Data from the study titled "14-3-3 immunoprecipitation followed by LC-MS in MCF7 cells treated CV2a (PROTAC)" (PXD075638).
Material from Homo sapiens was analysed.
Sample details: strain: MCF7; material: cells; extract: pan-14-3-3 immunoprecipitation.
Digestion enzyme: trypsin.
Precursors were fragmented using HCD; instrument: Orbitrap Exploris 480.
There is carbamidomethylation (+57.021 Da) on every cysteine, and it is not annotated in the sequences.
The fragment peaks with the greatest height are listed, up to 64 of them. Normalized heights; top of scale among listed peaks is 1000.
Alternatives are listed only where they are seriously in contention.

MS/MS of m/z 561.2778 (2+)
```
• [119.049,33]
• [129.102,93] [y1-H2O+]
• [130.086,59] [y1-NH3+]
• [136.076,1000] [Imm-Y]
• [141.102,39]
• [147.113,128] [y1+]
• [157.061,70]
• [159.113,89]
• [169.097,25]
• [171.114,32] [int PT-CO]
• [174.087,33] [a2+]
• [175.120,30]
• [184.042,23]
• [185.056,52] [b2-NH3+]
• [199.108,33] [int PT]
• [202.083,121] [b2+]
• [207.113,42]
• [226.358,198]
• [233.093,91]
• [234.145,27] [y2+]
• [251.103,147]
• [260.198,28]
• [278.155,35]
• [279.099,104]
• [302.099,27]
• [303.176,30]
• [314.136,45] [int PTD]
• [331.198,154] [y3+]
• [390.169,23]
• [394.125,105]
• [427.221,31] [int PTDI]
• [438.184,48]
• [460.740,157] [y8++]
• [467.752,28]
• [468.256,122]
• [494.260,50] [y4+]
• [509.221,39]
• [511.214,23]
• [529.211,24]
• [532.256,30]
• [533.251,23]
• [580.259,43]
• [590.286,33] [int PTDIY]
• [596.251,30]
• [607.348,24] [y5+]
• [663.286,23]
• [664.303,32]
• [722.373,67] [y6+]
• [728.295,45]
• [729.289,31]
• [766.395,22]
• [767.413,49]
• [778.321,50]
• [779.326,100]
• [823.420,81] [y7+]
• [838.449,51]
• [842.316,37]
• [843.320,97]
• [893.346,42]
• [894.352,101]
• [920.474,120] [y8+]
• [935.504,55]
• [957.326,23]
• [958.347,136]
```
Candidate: SNPTDIYPSK
Confidence in the match: very high
Source protein: Tuberin (TSC2, P49815)
Neutral mass: 1120.541 Da
Order taken from the database: S1-N2
Probably mixed in: YDDM(+15.99)AACMK [z=2] - y2+ at 278.155; b2+ at 279.099; b3+ at 394.125; y3+ at 438.184; y4+ at 509.221; y5+ at 580.259; y7+ at 842.316